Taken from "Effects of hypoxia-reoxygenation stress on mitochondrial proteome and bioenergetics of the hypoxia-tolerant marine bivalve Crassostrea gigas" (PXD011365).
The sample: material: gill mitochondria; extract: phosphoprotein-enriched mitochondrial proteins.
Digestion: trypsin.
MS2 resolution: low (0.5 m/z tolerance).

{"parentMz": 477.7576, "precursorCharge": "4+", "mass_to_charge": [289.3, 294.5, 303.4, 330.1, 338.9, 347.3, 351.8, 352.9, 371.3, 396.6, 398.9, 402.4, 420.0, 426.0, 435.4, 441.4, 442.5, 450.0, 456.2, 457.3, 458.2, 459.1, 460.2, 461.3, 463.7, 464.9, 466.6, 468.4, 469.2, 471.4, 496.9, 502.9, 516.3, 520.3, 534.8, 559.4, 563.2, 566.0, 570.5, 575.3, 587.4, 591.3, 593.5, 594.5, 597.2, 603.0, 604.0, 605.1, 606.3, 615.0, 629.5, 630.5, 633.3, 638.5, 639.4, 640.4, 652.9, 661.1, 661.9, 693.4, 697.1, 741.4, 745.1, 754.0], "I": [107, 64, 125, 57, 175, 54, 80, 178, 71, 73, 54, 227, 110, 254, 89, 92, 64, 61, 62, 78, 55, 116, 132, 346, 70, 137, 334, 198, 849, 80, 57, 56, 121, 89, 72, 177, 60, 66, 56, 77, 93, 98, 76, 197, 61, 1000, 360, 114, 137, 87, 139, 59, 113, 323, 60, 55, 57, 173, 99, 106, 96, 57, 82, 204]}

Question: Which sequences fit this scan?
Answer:
1. YKVEIASGKESEANLAAK (0.99)

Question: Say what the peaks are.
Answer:
603.0 → y12++
466.6 → y9++
638.5 → y13++
754.0 → b14++
352.9 → b6++
559.4 → y11++
516.3 → y5
633.3 → b5
289.3 → y3
697.1 → b13++
587.4 → y6
520.3 → b4

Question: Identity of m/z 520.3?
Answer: m/z 520.3 corresponds to b4, i.e. the first 4 residues (YKVE), charge 1+.